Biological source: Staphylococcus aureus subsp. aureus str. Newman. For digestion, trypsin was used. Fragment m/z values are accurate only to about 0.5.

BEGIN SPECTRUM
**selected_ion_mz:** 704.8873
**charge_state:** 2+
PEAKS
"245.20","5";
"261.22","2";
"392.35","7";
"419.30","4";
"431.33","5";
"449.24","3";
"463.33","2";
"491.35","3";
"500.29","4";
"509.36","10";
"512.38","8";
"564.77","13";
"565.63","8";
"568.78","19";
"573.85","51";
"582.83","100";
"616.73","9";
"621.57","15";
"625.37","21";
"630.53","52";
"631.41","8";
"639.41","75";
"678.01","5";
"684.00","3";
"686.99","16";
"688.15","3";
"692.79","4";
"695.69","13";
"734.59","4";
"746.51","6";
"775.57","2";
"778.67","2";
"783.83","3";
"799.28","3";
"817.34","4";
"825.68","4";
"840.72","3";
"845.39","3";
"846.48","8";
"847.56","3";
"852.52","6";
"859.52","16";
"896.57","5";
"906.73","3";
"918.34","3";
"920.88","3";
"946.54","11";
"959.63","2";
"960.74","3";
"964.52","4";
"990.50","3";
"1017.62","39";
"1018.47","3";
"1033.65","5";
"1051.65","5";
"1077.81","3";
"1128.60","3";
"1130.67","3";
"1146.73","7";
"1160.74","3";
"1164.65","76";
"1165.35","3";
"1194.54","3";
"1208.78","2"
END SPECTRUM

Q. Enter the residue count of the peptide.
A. 13 residues long.

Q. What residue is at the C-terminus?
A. Leucine or isoleucine, i.e. L/I.

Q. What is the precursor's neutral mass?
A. It is 1407.760 Da, since (m/z − 1.00728) × 2 gives that value.

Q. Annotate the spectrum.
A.
b11++: 582.83
b11+: 1164.65
b12++: 639.41
b12-H2O++: 630.53
b11-H2O++: 573.85
b10+: 1017.62
b8+: 859.52
parent-H2O++: 695.69
b9+: 946.54
b10++: 509.36
b6+: 631.41
b11-H2O+: 1146.73
y3+: 392.35
b7+: 746.51
y2+: 245.20
y8+: 906.73
b10+ isotope: 1018.47
y4+: 463.33
y11+: 1208.78

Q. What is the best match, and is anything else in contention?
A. SISTNKDLSAFIL
Confidence: confident, 99%

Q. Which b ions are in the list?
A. b6, b7, b8, b9, b10, b11 and b12.

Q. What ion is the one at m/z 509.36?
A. m/z 509.36 is labelled b10++, which refers to the first 10 residues (SISTNKDLSA), charge 2+.

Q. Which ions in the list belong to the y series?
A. y2, y3, y4, y8 and y11.

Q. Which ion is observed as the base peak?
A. m/z 582.83 is b11++: the first 11 residues (SISTNKDLSAF), charge 2+.